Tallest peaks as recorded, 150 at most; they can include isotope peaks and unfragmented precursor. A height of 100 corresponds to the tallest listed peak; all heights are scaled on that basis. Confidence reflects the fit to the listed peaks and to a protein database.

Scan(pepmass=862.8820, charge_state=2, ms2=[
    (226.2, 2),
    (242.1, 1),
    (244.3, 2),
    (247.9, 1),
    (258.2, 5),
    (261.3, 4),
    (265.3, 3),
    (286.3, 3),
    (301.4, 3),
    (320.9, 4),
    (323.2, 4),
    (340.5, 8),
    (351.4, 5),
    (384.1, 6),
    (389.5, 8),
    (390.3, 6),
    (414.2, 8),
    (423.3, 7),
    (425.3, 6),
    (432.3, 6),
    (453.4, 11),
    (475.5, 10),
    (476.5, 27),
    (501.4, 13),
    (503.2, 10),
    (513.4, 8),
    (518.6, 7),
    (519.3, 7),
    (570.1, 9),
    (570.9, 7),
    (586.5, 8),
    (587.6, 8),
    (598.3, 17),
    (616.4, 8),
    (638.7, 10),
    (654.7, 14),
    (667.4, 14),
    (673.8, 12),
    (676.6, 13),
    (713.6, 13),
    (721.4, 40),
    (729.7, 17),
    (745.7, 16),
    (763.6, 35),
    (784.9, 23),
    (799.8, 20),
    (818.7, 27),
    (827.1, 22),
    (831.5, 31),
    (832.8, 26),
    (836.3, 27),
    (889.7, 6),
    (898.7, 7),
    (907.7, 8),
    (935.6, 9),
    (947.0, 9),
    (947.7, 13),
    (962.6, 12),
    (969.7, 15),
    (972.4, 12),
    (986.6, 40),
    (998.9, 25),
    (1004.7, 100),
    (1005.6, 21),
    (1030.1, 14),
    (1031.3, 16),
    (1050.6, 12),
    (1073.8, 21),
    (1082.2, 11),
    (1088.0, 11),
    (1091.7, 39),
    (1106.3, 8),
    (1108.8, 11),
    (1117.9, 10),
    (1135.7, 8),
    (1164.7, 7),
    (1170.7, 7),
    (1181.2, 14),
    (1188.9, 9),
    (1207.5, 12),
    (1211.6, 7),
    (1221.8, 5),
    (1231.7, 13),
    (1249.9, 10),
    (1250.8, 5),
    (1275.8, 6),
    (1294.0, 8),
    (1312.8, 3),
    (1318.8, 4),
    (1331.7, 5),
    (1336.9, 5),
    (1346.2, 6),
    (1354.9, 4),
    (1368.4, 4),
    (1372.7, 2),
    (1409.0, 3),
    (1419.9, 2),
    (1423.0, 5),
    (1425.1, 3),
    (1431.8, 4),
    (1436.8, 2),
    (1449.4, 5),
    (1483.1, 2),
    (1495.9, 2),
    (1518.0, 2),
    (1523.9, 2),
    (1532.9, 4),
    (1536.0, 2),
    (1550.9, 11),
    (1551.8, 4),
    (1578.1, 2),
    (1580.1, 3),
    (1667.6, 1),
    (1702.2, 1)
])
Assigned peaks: [(389.5, "y(3) +LTR"), (476.5, "y(4) +S"), (676.6, "y(6) +SL"), (763.6, "y(7) +S"), (907.7, "y(9) +GS"), (1004.7, "y(10) +P"), (1091.7, "y(11) +S"), (432.3, "b(5)"), (519.3, "b(6) +S"), (721.4, "b(8) +DS"), (962.6, "b(11) +PGS"), (1550.9, "b(17)"), (889.7, "y(9)-H2O"), (1073.8, "y(11)-H2O"), (1275.8, "y(13)-H2O"), (414.2, "b(5)-H2O"), (501.4, "b(6)-H2O"), (616.4, "b(7)-H2O"), (1231.7, "b(14)-H2O"), (1318.8, "b(15)-H2O"), (1431.8, "b(16)-H2O"), (1532.9, "b(17)-H2O"), (1005.6, "y(10) isotope"), (1551.8, "b(17) isotope")]
Shortlist:
1) (+27.99)-GSSGDSDSPGSSSLSLTR | 0.75
2) GS(+27.99)SGDSDSPGSSSLSLTR | 0.05
3) GSS(+27.99)GDSDSPGSSSLSLTR | 0.05
The fragments leave the site open.
Source protein: SH3 and PX domain-containing protein 2A (SH3PXD2A, Q5TCZ1) | Protein positions: 637-654 | Taxon: Homo sapiens | Observed mass: 1723.749 Da

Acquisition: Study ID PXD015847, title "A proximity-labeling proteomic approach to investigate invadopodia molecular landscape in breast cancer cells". The material is from Homo sapiens. The sample: strain: MDA-MB-231; material: cells; extract: avidin pulldown of biotinylated proteins. Digestion was done with trypsin. Analysis was carried out on LTQ Orbitrap Velos. Fragment masses are of low resolution, good to about 0.5 m/z.